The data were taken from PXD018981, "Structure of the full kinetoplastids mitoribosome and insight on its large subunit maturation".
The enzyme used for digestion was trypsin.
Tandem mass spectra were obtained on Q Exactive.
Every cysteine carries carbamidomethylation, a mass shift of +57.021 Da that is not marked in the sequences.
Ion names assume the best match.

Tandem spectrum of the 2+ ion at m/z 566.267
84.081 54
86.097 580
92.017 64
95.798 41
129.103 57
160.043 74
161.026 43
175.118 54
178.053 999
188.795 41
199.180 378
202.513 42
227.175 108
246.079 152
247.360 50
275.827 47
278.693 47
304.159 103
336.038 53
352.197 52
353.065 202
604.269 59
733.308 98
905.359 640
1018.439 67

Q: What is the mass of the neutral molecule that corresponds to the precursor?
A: The value is 1130.519 Da, the product of (m/z − 1.00728) and 2.

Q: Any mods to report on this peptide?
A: No, nothing to report.

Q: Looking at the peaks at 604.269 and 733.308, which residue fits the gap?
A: The spacing of 129.039 matches glutamate (E), whose residue mass is 129.043.

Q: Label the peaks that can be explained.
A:
175.118,y1
304.159,y2
604.269,y5
733.308,y6
905.359,y8
1018.439,y9
227.175,b2
199.180,a2
86.097,immonium L/I

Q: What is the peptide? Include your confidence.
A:
  LLGDENGEER: 99%

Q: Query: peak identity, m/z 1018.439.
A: m/z 1018.439: y9, the last 9 residues (LGDENGEER), charge 1+.

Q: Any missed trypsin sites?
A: No site was missed.

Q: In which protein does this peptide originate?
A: Uncharacterized protein (ECC02_005518, A0A7J6Y4Y3, Trypanosoma cruzi), residues 161 to 170; the same sequence is also encoded elsewhere (other genes: 3).

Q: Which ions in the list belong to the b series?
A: b2.